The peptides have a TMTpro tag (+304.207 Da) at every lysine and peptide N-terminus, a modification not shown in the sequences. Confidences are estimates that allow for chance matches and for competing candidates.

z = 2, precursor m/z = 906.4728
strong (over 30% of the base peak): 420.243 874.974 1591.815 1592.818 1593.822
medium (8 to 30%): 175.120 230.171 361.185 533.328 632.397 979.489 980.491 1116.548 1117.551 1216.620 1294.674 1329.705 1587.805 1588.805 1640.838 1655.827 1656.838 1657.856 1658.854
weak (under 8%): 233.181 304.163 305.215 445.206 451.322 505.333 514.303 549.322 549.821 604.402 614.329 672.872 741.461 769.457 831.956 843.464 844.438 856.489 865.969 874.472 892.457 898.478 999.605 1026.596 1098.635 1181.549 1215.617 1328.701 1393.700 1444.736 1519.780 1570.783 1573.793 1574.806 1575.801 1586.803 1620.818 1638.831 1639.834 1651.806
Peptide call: DIVHSGLAYTM[Oxidation]ER (prob. 99%)
PTMs: oxidation on M11
Elemental formula: C72[13C]7H127N19[15N]2O25S
Precursor mass error: +5.6 ppm
Share of listed intensity explained: 24%
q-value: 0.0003
From protein: Glutamate dehydrogenase 1, mitochondrial (Glud1, P26443)
Order not fixed by the main ion series: G6-L7, Y9-M11
Fragment annotation: 175.120 y1; 304.163 y2; 305.215 whole tag; 420.243 b1; 505.333 a2; 533.328 b2; 549.322 b8^2; 549.821 b8^2 M+1; 604.402 a3; 632.397 b3; 741.461 a4; 769.457 b4; 856.489 b5; 874.472 prec-CH4SO^2; 892.457 y8-CH4SO; 979.489 y9-CH4SO; 1026.596 b7; 1116.548 y10-CH4SO; 1215.617 y11-CH4SO; 1328.701 y12-CH4SO

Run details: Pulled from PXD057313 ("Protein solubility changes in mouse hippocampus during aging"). The analysed material came from Mus musculus. Hippocampal tissue fractions run on short gels, in-gel trypsin digestion, TMT18-plex labelling, pooled, basic pH RP fractionation, nano C18 90 min gradient LC-MS/MS on Orbitrap Exploris 480, data-dependent HCD. The sample: run type: fraction series; material: hippocampus; fraction: 40. Enzyme: trypsin. Fragment spectra were generated by HCD and measured on Orbitrap Exploris 480.